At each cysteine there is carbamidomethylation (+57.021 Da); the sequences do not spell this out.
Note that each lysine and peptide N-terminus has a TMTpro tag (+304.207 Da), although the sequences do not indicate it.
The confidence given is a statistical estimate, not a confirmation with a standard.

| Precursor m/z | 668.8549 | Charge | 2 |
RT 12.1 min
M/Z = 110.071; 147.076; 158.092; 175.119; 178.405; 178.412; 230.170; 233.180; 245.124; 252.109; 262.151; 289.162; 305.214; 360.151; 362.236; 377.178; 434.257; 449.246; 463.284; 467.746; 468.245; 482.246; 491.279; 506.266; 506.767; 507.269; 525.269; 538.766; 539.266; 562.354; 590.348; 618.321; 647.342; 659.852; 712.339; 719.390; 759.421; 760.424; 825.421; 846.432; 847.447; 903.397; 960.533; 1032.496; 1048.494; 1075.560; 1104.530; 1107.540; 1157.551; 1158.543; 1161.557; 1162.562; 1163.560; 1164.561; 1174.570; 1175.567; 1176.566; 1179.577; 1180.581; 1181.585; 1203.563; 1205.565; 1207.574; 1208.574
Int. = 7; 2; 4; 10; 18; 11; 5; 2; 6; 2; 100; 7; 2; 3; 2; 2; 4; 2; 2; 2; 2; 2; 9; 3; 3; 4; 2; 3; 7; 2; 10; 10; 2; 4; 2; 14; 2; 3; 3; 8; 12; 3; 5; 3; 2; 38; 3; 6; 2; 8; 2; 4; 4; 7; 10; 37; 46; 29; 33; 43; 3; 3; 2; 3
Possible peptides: {"GEVEQLDSR": "99%"}
Modified residues: only the fixed ones; Monoisotopic mass: 1335.6955 Da; Error: -0.2 ppm; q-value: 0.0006; Organism: Homo sapiens; Residues the ladder does not order: none
Peak labels:
m/z 158.092: y1-NH3+
m/z 175.119: y1+
m/z 245.124: y2-NH3+
m/z 262.151: y2+
m/z 305.214: intact tag
m/z 360.151: y3-NH3+
m/z 362.236: b1+
m/z 377.178: y3+
m/z 463.284: a2+
m/z 491.279: b2+
m/z 562.354: a3+
m/z 590.348: b3+
m/z 618.321: y5+
m/z 659.852: parent-H2O++
m/z 719.390: b4+
m/z 846.432: y7+
m/z 847.447: b5+
m/z 960.533: b6+
m/z 1075.560: b7+

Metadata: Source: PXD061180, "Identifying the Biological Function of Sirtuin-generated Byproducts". Taxonomy: Homo sapiens. Sample details: strain: HCT116; material: cell lysate; extract: soluble fraction after 48-58 °C heat gradient; multiplexed treatments: water control, O-acetyl-ADP-ribose, ADP-ribose, nicotinamide, NAD, AMP (1 mM each). Proteolytic enzyme: trypsin. The spectra come from Orbitrap Fusion Lumos, and fragmentation was by HCD.